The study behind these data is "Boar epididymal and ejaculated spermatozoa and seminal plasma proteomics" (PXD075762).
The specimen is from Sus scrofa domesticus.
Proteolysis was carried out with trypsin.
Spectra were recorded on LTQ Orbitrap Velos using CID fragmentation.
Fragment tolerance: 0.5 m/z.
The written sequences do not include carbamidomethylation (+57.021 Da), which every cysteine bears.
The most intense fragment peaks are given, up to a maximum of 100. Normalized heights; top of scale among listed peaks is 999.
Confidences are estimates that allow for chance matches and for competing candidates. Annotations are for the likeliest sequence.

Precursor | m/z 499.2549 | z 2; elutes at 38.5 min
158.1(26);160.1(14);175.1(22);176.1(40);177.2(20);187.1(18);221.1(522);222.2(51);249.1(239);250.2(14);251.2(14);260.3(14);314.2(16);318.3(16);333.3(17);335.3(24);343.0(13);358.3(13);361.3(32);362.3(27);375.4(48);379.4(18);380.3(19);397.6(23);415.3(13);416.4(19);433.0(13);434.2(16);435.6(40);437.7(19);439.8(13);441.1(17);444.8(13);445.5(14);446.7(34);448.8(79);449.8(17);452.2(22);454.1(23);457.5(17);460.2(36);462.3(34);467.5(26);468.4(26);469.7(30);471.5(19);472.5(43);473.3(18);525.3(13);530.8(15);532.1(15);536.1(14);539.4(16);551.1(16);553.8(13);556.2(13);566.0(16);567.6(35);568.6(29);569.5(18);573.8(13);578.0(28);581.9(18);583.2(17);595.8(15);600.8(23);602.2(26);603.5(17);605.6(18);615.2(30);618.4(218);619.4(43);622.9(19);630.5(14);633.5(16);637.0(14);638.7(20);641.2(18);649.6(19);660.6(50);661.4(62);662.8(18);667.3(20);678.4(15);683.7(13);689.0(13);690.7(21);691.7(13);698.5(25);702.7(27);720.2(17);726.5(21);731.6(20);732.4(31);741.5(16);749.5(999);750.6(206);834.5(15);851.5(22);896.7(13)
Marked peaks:
mz,ion
361.3,y3
618.4,y5
749.5,y6
249.1,b2
851.5,b7
732.4,y6-17
221.1,a2
750.6,y6 M+1
Potential peptides: {"TFMQETLK": "99%"}
Mods: none
Formula: C44H72N10O14S
Precursor mass error: +0.2 ppm
Explained intensity: 53%
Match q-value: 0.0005
Precursor neutral mass: 996.495 Da
Stretches of unproven order: T1-F2, Q4-E5, T6-L7